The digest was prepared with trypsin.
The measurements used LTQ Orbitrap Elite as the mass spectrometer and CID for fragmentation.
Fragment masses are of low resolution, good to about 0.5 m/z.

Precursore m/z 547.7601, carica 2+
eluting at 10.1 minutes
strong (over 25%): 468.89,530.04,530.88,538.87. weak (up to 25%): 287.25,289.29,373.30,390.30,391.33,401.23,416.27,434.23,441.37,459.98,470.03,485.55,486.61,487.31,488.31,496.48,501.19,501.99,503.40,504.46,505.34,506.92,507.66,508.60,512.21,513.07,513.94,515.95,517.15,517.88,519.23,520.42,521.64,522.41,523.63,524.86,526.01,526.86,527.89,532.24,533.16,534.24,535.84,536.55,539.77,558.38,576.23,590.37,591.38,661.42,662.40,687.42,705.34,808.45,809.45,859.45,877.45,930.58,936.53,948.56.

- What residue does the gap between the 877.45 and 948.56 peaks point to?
  A residue mass of 71.04, that of alanine (A), matches the observed gap of 71.11.

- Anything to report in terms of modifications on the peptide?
  Yes, record oxidation on M4.

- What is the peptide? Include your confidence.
  ASQM[+15.9949]AAETAAK (prob. 0.99)

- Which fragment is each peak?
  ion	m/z
precursor-H2O++	538.87
y9++	468.89
y5+	519.23
y7+	661.42
y6+	590.37
y8+	808.45
y9-H2O++	459.98
y10++	512.21
b5+	505.34
y4+	390.30
y8+ 13C	809.45
b4+	434.23
b7+	705.34
y7+ 13C	662.40
y6+ 13C	591.38
y5+ 13C	520.42
b5-H2O+	487.31
b6+	576.23
b10-H2O+	930.58
b4-H2O+	416.27
b10+	948.56
y9+	936.53
y4+ 13C	391.33
b9+	877.45

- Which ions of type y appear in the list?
  y4, y5, y6, y7, y8, y9 and y10.

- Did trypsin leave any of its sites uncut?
  No.

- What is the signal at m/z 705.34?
  The ion b7+ accounts for m/z 705.34: the first 7 residues (ASQMAAE), charge 1+.